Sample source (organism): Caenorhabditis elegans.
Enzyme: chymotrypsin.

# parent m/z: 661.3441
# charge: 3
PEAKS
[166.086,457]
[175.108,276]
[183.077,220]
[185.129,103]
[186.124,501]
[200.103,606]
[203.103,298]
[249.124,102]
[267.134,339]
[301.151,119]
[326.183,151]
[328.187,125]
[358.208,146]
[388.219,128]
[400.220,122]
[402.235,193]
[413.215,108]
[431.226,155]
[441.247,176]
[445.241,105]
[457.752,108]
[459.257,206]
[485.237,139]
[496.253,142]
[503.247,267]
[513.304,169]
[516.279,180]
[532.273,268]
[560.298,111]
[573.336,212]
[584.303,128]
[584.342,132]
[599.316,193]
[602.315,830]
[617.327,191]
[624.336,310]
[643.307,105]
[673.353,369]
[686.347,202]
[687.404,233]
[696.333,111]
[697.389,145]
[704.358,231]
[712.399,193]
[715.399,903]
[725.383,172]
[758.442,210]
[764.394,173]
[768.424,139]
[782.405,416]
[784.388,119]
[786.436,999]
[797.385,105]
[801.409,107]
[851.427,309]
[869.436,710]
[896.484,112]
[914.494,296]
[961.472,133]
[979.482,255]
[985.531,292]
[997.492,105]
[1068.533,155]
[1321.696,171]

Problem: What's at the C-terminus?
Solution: F = phenylalanine.

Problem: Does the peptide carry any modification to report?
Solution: None.

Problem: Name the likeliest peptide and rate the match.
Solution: TTGKDVIAQAQSGTGKTATF (confident, 99%)

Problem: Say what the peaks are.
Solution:
166.086 → y1
175.108 → a2
185.129 → IA internal
186.124 → GK internal
200.103 → AQ internal
203.103 → b2
249.124 → y2-H2O
267.134 → y2
301.151 → GKD internal
328.187 → DVI internal
358.208 → b7^2
388.219 → b4
400.220 → GKDV internal
402.235 → KTAT internal
457.752 → b9^2
485.237 → b5-H2O
503.247 → b5
584.303 → b6-H2O
602.315 → b6
624.336 → y6
687.404 → a7
697.389 → b7-H2O
715.399 → b7
725.383 → y7
758.442 → a8
764.394 → y8-H2O
768.424 → b8-H2O
782.405 → y8
786.436 → b8
851.427 → y9-H2O
869.436 → y9
896.484 → b9-H2O
914.494 → b9
979.482 → y10-H2O
985.531 → b10
997.492 → y10
1068.533 → y11